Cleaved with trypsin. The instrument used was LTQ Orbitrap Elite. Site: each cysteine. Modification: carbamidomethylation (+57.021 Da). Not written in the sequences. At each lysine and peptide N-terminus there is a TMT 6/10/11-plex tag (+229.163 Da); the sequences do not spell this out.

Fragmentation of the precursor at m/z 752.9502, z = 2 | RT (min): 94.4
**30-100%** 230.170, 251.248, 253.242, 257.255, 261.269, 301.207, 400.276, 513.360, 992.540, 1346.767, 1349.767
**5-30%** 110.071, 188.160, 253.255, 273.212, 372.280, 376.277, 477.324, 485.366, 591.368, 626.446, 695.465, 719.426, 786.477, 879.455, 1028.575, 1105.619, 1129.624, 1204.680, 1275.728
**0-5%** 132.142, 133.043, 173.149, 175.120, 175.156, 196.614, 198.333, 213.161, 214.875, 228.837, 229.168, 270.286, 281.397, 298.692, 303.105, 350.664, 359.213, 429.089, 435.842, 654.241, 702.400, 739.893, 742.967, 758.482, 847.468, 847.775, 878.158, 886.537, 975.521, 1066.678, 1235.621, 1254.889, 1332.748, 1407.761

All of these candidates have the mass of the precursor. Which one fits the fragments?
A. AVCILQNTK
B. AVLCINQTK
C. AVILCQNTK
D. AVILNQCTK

C, peptide AVILCQNTK. Matches among the b and y ions: 11 for A, 12 for B, 15 for C and 12 for D.

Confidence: 99%
Peak assignments: 230.17 (cleaved tag), 400.28 (b2), 513.36 (b3), 301.21 (b1), 992.54 (y6), 879.46 (y5), 626.45 (b4), 1105.62 (y7), 273.21 (a1), 372.28 (a2), 591.37 (y3), 477.32 (y2), 376.28 (y1), 719.43 (y4), 485.37 (a3), 1028.58 (b7), 786.48 (b5), 1204.68 (y8), 1129.62 (b8), 758.48 (a5), 975.52 (y6-NH3), 702.40 (y4-NH3), 133.04 (immonium C(cam))